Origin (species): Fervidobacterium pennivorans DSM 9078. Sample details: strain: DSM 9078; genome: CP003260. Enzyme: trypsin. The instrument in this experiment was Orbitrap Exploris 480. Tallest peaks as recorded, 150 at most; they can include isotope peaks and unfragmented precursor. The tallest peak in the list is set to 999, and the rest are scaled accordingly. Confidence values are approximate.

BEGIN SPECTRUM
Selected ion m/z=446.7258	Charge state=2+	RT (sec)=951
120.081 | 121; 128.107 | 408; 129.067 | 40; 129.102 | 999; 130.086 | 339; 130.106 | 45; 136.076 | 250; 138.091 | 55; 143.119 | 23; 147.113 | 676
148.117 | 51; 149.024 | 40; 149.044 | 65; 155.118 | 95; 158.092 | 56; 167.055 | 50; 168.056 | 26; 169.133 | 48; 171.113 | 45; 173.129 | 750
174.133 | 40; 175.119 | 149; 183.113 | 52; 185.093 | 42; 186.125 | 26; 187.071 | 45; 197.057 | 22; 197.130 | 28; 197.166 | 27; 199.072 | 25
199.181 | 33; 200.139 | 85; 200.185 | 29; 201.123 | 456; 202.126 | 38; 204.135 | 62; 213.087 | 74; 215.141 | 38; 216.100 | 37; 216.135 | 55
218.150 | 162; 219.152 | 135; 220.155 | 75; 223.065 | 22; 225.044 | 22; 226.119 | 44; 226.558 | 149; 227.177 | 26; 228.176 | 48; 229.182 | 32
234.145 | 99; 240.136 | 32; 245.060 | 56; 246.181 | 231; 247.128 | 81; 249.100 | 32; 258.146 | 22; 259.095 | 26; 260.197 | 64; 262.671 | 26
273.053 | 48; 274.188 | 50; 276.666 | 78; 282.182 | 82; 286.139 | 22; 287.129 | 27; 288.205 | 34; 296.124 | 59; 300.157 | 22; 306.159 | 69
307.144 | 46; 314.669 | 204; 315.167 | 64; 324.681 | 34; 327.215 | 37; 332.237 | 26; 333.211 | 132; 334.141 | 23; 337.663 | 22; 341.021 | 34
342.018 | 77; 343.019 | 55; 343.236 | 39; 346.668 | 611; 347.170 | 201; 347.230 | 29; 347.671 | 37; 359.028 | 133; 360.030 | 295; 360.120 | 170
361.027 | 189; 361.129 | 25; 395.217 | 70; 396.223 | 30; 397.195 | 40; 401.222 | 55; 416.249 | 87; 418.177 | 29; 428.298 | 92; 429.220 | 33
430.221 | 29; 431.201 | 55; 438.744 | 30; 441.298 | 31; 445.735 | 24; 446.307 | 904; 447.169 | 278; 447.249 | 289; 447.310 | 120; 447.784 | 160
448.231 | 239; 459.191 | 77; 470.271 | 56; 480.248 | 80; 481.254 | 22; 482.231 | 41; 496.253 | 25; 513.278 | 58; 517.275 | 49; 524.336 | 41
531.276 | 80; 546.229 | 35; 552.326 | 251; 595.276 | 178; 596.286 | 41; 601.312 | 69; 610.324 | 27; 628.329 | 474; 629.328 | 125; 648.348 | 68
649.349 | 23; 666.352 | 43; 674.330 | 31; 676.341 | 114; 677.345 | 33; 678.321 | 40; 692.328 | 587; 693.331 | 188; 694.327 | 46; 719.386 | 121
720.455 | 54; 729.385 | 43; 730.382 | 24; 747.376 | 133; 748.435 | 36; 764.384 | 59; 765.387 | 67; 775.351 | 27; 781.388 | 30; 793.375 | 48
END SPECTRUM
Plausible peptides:
1. VTPDM[+15.9949]VSK (confidence 99%)
Modified residues: oxidation on M5
Elemental formula: C37H65N9O14S
Calculated mass: 891.4372 Da
Mass error: -0.1 ppm
Explained intensity: 44%
Bond coverage: 7 of 7
Measured neutral mass: 891.437 Da
Residues the ladder does not order: none
Peak annotations: y1-H2O+ (129.102) | y1-NH3+ (130.086) | y1-H2O+ 13C (130.106) | y1+ (147.113) | y1+ 13C (148.117) | a2+ (173.129) | a2+ 13C (174.133) | b2-H2O+ (183.113) | b2+ (201.123) | b2+ 13C (202.126) | y2-H2O+ (216.135) | y2+ (234.145) | y6-CH4SO++ (314.669) | y3+ (333.211) | internal M[+15.9949]VS (334.141) | y6-H2O++ (337.663) | y6++ (346.668) | y6++ 13C (347.170) | y6++ 13C2 (347.671) | internal PDM[+15.9949] (360.120) | y7++ (397.195) | y4-CH4SO+ (416.249) | internal PDM[+15.9949]V (459.191) | y4+ (480.248) | y4+ 13C (481.254) | y5-CH4SO+ (531.276) | y5+ (595.276) | y6-CH4SO+ (628.329) | y6-CH4SO+ 13C (629.328) | y6+ (692.328) | y6+ 13C (693.331) | y6+ 13C2 (694.327) | y7+ (793.375)